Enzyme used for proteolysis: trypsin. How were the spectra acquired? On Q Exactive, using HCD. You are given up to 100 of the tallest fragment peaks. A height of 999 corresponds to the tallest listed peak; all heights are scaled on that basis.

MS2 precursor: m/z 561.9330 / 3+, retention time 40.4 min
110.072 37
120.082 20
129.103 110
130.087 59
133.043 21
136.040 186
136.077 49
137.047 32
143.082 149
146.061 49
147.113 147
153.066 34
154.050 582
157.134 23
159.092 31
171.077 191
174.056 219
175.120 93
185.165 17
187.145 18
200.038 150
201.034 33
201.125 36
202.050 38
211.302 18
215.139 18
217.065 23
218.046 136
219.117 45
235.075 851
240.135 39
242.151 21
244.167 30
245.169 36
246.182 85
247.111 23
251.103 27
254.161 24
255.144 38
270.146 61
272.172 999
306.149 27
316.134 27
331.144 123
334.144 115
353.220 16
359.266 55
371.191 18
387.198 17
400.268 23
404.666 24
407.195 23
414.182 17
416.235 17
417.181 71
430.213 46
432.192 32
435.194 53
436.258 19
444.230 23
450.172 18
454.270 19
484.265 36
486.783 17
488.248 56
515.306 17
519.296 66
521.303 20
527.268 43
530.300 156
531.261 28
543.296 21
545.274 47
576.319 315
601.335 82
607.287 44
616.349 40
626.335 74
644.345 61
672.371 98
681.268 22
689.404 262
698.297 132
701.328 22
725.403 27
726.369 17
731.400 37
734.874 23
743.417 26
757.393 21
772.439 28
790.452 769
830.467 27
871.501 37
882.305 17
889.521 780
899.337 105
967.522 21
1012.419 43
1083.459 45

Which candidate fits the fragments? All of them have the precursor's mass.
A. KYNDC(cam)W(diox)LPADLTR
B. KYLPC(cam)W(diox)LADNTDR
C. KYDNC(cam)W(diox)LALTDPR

The peptide is KYDNC(cam)W(diox)LALTDPR (C). The counts of b and y ions that match are 6 for A, 1 for B and 12 for C.

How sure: 0.90
Interpreted peaks: imm. C(cam) 133.043 | imm. Y 136.077 | imm. W 159.092 | y1 175.120 | y2-H2O 254.161 | y2-NH3 255.144 | y2 272.172 | y3 387.198 | b3 407.195 | b6^2 450.172 | y4 488.248 | y5 601.335 | y6 672.371 | b5 681.268 | b11-NH3^2 698.297 | b6-NH3 882.305 | b6 899.337 | b7 1012.419 | b8 1083.459